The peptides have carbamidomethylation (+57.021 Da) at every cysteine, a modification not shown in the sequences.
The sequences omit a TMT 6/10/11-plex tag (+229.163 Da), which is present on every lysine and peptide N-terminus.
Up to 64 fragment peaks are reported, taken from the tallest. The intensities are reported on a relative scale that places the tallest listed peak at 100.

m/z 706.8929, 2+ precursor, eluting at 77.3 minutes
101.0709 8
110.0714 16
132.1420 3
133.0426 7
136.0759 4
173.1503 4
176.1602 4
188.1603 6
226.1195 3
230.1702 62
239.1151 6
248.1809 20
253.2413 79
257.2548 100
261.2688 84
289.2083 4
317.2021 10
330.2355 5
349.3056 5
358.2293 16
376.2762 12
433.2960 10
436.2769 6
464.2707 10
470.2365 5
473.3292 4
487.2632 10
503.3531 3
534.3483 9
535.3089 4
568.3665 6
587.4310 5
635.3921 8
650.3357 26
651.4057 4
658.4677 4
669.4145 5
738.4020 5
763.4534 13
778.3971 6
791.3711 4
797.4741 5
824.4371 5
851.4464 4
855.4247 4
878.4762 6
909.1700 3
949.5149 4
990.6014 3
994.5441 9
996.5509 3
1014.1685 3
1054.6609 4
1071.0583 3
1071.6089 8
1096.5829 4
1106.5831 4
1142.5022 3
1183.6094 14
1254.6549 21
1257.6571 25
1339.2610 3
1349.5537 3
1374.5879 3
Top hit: SFADQTTGK [99%]
Elemental formula: C56[13C]8H103N13[15N]2O20; Monoisotopic mass: 1411.7713 Da; Bond coverage: 8 of 8; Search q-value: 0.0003; Observed mass: 1411.771 Da; Order not shown by the fragments: none
Assigned peaks:
101.0709 8 immonium Q
110.0714 16 unknown
132.1420 3 unknown
133.0426 7 unknown
136.0759 4 unknown
173.1503 4 unknown
176.1602 4 unknown
188.1603 6 unknown
226.1195 3 unknown
230.1702 62 cleaved tag
239.1151 6 unknown
248.1809 20 unknown
253.2413 79 unknown
257.2548 100 unknown
261.2688 84 unknown
289.2083 4 a1
317.2021 10 b1
330.2355 5 unknown
349.3056 5 unknown
358.2293 16 unknown
376.2762 12 y1
433.2960 10 y2
436.2769 6 a2
464.2707 10 b2
470.2365 5 unknown
473.3292 4 unknown
487.2632 10 unknown
503.3531 3 unknown
534.3483 9 y3
535.3089 4 b3
568.3665 6 unknown
587.4310 5 unknown
635.3921 8 y4
650.3357 26 b4
651.4057 4 unknown
658.4677 4 unknown
669.4145 5 unknown
738.4020 5 unknown
763.4534 13 y5
778.3971 6 b5
791.3711 4 unknown
797.4741 5 unknown
824.4371 5 unknown
851.4464 4 unknown
855.4247 4 unknown
878.4762 6 y6
909.1700 3 unknown
949.5149 4 y7
990.6014 3 unknown
994.5441 9 unknown
996.5509 3 unknown
1014.1685 3 unknown
1054.6609 4 unknown
1071.0583 3 unknown
1071.6089 8 unknown
1096.5829 4 y8
1106.5831 4 unknown
1142.5022 3 unknown
1183.6094 14 unknown
1254.6549 21 unknown
1257.6571 25 unknown
1339.2610 3 unknown
1349.5537 3 unknown
1374.5879 3 unknown
Apparently also in the isolation window: QPITQPTQGITHVPQSR, charge 3, m/z 706.39; its peaks: y4 487.26, b3 568.37, b4 669.41, b5 797.47, y7 824.44, y9 994.54

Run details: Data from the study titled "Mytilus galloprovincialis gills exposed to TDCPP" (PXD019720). The analysed material came from Mytilus galloprovincialis. Sample details: run type: fraction series; material: gills; mixed conditions: control, solvent control (acetone) and TDCPP 10 µg/L at 7 and 28 days; extract: high pH reversed-phase peptide fraction; fraction: fraction 5. Digest: trypsin. Spectra from LTQ Orbitrap Elite.